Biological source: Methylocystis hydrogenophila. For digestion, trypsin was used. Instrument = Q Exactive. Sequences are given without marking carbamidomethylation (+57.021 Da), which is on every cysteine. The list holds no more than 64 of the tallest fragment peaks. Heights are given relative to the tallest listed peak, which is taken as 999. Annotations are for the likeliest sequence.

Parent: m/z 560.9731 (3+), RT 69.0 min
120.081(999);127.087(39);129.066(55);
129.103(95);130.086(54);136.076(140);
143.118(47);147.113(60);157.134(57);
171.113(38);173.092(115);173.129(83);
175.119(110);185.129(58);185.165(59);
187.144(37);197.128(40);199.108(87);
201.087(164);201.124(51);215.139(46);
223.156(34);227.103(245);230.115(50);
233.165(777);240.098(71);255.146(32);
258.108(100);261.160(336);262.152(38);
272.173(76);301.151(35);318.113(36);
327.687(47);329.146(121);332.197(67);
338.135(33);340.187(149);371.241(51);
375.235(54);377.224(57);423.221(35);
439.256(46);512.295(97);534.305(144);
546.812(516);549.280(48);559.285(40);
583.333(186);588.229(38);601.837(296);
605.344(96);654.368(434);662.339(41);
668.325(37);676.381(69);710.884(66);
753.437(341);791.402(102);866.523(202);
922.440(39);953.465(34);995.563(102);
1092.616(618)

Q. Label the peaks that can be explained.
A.
120.081 → immonium F
143.118 → int VA-CO
157.134 → int LA-CO
171.113 → int VA
173.092 → int AE-CO
173.129 → int LS-CO
175.119 → y(1)
185.129 → int LA
199.108 → int PE-CO
201.087 → int AE
201.124 → int LS
227.103 → int PE
230.115 → int EQ-CO
233.165 → a(2)
240.098 → int EQ-H2O
258.108 → int EQ
261.160 → b(2)
262.152 → y(2)
327.687 → y(6)++
329.146 → int AEQ
332.197 → b(3)
340.187 → int PEI
375.235 → y(3)
377.224 → y(7)++
439.256 → int PEIV
512.295 → y(4)
546.812 → y(10)++
583.333 → y(5)
601.837 → y(11)-H2O++
654.368 → y(6)
710.884 → y(13)++
753.437 → y(7)
866.523 → y(8)
995.563 → y(9)
1092.616 → y(10)

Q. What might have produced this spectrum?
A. FLAEQPEIVAAHLSR, near certain